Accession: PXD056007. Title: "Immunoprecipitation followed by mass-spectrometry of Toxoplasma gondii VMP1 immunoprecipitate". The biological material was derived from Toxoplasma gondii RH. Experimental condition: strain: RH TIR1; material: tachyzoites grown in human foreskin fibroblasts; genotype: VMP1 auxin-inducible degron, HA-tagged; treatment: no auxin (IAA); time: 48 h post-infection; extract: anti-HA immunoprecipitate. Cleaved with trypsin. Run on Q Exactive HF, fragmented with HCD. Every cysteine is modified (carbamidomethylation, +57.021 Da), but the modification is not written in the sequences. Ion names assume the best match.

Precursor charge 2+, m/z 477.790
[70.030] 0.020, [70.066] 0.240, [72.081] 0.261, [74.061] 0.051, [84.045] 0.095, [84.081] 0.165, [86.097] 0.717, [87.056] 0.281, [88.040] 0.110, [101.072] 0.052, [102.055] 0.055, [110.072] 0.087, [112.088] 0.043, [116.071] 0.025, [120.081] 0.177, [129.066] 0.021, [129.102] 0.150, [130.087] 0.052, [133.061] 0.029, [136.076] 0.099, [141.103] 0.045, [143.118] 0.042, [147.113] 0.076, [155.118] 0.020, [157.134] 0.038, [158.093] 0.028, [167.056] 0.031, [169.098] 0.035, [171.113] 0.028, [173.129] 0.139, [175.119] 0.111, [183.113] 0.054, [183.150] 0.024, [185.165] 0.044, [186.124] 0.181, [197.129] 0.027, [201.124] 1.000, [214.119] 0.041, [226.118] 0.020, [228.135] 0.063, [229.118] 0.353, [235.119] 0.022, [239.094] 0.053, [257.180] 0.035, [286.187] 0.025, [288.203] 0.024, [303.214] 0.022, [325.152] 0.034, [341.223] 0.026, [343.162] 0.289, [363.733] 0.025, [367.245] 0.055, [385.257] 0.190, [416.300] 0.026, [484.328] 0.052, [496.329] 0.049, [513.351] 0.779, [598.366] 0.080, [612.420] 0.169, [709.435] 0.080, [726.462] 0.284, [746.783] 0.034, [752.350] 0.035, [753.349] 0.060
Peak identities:
201.12 → a2
513.35 → y4
86.10 → imm(L/I)
229.12 → b2
343.16 → b3
726.46 → y6
87.06 → imm(N)
72.08 → imm(V)
70.07 → imm(P)
186.12 → internal NV-28
612.42 → y5
84.08 → imm(K-17)
129.10 → y1-18
88.04 → a1
709.44 → y6-17
147.11 → y1
228.14 → internal LN
367.25 → internal PLR
130.09 → y1-17
496.33 → y4-17
112.09 → imm(R-17)
214.12 → internal NV
257.18 → y4^2
325.15 → b3-18
197.13 → internal VP
416.30 → y3
286.19 → y2-17
363.73 → y6^2
303.21 → y2
Proposed sequence: DLNVPLRK
Probability: 0.99
Alternative assignments: nothing close
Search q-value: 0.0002
Residues whose order the peaks leave open: D1-L2